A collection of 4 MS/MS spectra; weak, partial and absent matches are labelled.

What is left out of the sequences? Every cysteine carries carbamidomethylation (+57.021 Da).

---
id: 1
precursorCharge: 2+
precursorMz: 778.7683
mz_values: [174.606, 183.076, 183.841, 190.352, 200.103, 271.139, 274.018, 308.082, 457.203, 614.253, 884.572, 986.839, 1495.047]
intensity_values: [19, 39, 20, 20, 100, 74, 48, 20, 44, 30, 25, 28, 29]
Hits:
1) AQAADPEDCEM[Oxidation]CGS | 0.60
2) another sequence or form | 0.40
Labelled peaks:
183.076,b2-17
200.103,b2
271.139,b3
457.203,b5

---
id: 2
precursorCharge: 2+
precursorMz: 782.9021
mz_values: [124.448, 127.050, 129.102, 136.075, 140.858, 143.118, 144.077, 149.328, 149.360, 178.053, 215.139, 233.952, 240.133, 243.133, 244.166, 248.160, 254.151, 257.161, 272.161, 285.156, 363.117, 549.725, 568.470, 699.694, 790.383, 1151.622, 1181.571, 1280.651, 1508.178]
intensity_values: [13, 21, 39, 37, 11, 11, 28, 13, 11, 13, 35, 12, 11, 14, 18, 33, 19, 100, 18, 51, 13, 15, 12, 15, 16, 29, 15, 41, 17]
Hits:
1) GNLQSATFVVGGAESK | 0.60
2) another sequence or form | 0.40
Labelled peaks:
129.102,y1-18
144.077,a2
257.161,a3
285.156,b3
1280.651,y13

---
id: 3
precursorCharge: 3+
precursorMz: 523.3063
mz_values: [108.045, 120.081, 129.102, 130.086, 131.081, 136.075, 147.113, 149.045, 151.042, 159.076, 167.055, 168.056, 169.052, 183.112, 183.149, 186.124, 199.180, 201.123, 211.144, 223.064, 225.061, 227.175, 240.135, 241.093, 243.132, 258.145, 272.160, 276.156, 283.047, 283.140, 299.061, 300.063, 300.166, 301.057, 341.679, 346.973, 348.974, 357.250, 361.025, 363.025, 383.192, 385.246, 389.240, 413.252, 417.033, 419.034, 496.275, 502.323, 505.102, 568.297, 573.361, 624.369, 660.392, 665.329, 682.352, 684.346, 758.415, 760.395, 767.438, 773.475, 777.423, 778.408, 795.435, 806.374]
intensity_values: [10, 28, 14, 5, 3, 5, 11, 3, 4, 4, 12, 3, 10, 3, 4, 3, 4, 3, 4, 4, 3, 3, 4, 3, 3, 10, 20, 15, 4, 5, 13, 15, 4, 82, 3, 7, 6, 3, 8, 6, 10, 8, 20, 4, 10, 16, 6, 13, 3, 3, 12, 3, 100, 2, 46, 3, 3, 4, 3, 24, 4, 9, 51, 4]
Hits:
1) NGKPIGDLISAIIEK | 0.99
Elemental formula: C70H122N18O22
Bonds covered: 9 of 14
From protein: Candidate deacetylase Carbohydrate esterase family 14 (Fjoh_2961, A5FFN5)
Protein positions: 301-315
Labelled peaks:
129.102,y1-18
130.086,y1-17
131.081,internal SA-28
147.113,y1
159.076,internal SA
183.112,internal IS-18
183.149,internal PI-28
186.124,internal GK
199.180,internal LI-28
201.123,internal IS
211.144,internal PI
227.175,internal LI
243.132,internal IE
258.145,y2-18
272.160,internal ISA
276.156,y2
283.140,b3-17
300.166,b3
341.679,b7^2
383.192,internal PIGD
385.246,internal LISA
389.240,y3
496.275,internal PIGDL
502.323,y4
573.361,y5
660.392,y6
665.329,b7-17
682.352,b7
767.438,a8
773.475,y7
777.423,b8-18
778.408,b8-17
795.435,b8

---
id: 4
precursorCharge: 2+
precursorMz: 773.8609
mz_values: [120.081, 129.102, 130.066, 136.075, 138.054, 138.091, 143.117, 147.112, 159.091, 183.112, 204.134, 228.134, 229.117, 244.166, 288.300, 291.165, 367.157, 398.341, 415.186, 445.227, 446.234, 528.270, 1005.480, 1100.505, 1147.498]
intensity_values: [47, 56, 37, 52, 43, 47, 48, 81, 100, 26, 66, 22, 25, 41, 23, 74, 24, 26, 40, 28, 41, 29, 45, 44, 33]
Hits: no reliable match

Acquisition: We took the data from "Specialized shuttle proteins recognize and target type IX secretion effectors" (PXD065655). The sample derives from Flavobacterium johnsoniae. Experimental condition: strain: CJ1827 (streptomycin-resistant derivative of ATCC 17061); material: cell lysate; medium: Casitone Yeast Extract (CYE); extract: anti-GFP co-immunoprecipitation after DSSO cross-linking. Digested with trypsin. Instrument used: Q Exactive Plus. Fragment peaks have been charge-reduced to 1+ wherever their charge could be determined.